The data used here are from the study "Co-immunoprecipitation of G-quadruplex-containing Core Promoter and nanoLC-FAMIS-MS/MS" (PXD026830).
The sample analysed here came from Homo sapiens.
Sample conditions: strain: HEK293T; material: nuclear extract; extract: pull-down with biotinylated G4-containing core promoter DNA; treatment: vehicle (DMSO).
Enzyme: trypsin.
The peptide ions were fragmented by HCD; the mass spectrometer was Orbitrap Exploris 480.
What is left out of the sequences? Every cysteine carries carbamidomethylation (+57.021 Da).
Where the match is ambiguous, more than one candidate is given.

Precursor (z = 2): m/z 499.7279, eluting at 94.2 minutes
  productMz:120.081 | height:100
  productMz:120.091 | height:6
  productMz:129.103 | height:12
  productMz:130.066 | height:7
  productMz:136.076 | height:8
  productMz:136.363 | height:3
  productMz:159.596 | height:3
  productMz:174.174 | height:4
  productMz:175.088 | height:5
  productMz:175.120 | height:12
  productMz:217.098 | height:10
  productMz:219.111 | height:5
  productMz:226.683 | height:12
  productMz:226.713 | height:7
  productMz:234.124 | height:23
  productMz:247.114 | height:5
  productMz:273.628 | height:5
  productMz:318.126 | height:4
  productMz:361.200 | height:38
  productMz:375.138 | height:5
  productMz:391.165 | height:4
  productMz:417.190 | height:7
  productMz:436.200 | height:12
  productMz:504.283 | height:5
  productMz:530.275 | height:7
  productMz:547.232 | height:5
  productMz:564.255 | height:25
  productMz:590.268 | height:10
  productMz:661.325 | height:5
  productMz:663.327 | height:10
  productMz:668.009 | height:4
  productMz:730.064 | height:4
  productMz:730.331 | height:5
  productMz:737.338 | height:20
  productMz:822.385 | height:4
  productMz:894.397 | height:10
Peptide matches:
- NFFNDWR (0.95)
Molecular formula: C47H59N13O12; Error: +0.6 ppm; From protein: DNA topoisomerase I, mitochondrial (TOP1MT, Q969P6); Species: Homo sapiens; Observed mass: 997.441 Da; Stretches of unproven order: N1-F2, N4-D5
Fragment annotation: 120.081 imm(F), 175.120 y1, 234.124 a2, 361.200 y2, 590.268 y4, 737.338 y5